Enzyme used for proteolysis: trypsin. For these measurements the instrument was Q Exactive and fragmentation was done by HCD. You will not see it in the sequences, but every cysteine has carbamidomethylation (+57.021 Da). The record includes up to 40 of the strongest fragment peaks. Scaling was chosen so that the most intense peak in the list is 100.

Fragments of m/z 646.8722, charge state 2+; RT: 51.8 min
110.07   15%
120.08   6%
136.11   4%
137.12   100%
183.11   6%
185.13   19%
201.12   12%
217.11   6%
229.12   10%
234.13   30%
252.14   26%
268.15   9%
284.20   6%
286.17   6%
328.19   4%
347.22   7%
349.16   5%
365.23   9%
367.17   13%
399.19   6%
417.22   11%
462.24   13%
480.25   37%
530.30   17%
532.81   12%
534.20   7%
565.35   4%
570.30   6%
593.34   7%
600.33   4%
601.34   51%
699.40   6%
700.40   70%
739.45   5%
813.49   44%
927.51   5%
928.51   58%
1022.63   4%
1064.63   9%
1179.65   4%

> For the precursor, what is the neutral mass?
Neutral mass: 1291.730 Da; formula: (m/z − 1.00728) × 2.

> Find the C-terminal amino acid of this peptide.
R, that is, arginine.

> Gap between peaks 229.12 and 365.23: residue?
Here the gap is 136.11, a match for lysine (K) with a heavy SILAC label with its residue mass of 136.11.

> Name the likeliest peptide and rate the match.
{"LDK[Label:13C(6)15N(2)]DIVALMTR[Label:13C(6)15N(4)]": "99%"}

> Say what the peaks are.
{"185.13": "y_1", "286.17": "y_2", "417.22": "y_3", "530.30": "y_4", "601.34": "y_5", "700.40": "y_6", "813.49": "y_7", "928.51": "y_8", "1064.63": "y_9", "532.81": "y_9^2", "1179.65": "y_10", "229.12": "b_2", "365.23": "b_3", "480.25": "b_4", "593.34": "b_5", "347.22": "b_3-H2O", "462.24": "b_4-H2O", "201.12": "a_2", "252.14": "int(DK[Label:13C(6)15N(2)])", "284.20": "int(IVA)", "328.19": "int(DIV)", "367.17": "int(DK[Label:13C(6)15N(2)]D)"}

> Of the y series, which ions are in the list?
y1, y2, y3, y4, y5, y6, y7, y8, y9 and y10.